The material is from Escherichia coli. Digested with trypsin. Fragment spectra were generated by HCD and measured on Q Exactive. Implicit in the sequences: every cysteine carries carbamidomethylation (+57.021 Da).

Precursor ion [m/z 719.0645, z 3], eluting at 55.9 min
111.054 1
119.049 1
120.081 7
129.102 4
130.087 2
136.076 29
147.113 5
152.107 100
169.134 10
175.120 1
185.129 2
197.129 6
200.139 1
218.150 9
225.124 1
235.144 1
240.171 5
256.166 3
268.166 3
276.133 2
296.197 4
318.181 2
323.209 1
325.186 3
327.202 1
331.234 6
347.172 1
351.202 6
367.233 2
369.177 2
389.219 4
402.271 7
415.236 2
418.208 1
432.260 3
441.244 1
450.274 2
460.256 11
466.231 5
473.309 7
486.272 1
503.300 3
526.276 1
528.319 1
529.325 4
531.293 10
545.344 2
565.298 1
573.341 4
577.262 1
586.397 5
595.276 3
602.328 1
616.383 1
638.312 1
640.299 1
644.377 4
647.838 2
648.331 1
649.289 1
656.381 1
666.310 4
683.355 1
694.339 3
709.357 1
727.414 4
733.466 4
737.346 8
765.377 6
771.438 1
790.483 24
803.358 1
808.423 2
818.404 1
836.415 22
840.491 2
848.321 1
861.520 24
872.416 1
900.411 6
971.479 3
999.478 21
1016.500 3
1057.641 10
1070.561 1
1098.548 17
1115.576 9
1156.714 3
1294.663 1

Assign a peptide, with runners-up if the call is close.
VPPGVDEAAYVK[+68.0262]AGFLAAIAK
Estimated probability: 0.99
Other candidates: none close

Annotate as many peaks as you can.
imm. F 120.081
y1-18 129.102
y1-17 130.087
imm. Y 136.076
y1 147.113
a2 169.134
internal LA 185.129
b2 197.129
y2-18 200.139
y2 218.150
internal K[+68.0262]A-28 240.171
internal LAA 256.166
internal K[+68.0262]A 268.166
internal AGF 276.133
internal VK[+68.0262] 296.197
internal GFL 318.181
a4 323.209
internal K[+68.0262]AG 325.186
internal AAIA 327.202
y3 331.234
b4 351.202
y7^2+ 367.233
internal PGVD 369.177
internal AGFL 389.219
y4 402.271
b5-18 432.260
b5 450.274
internal PPGVD 466.231
y5 473.309
y10^2+ 529.325
b6 565.298
y6 586.397
internal PPGVDE 595.276
b12^2+ 647.838
b13^2+ 683.355
b7 694.339
y7 733.466
b8 765.377
y8 790.483
a9 808.423
b9-18 818.404
b9 836.415
y9 861.520
a10 971.479
b10 999.478
y10 1057.641
b11 1098.548
y11 1156.714
b12 1294.663

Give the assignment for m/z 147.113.
The peak at m/z 147.113 belongs to y1, i.e. the last residue (K), charge 1+.

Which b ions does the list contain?
b2, b4, b5, b6, b7, b8, b9, b10, b11, b12 and b13.

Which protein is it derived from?
Aconitate hydratase B (acnB, P36683), residues 53 to 73.